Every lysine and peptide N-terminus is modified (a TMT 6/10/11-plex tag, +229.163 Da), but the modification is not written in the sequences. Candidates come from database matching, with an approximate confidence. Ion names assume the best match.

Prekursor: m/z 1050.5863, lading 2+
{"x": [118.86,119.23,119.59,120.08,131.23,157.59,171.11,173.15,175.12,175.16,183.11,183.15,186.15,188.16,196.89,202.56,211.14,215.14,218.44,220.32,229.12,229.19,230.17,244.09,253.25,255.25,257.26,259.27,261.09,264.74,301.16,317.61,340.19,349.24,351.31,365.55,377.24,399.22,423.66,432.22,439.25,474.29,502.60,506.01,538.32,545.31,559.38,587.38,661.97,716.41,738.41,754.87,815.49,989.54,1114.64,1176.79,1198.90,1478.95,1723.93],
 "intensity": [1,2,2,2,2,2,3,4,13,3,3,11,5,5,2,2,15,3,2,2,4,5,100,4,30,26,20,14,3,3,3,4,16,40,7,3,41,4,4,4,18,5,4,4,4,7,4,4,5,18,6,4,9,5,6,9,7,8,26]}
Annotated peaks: 120.08 [imm(F)], 175.12 [y1], 230.17 [whole tag], 340.19 [int PLE], 349.24 [a1], 377.24 [b1], 399.22 [int VVEA], 432.22 [y4], 439.25 [int PLEV], 474.29 [b2], 545.31 [y5], 559.38 [a3], 587.38 [b3], 716.41 [b4], 815.49 [b5], 1114.64 [b8], 1723.93 [y16]
Proposed peptide: FPLEVVEAVVNEIGAER (prob. 0.99)
Error: +5.5 ppm
Cleavages seen: 9 of 16
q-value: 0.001
Measured neutral mass: 2099.158 Da
Order taken from the database: V6-A8, V9-E12, G14-E16

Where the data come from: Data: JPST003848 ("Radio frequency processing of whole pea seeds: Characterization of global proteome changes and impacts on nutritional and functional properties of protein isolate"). Derived from Lathyrus oleraceus subsp. oleraceus. The sample: material: seed protein isolate. Proteins were subjected to digestion with trypsin. Data acquired on Q Exactive.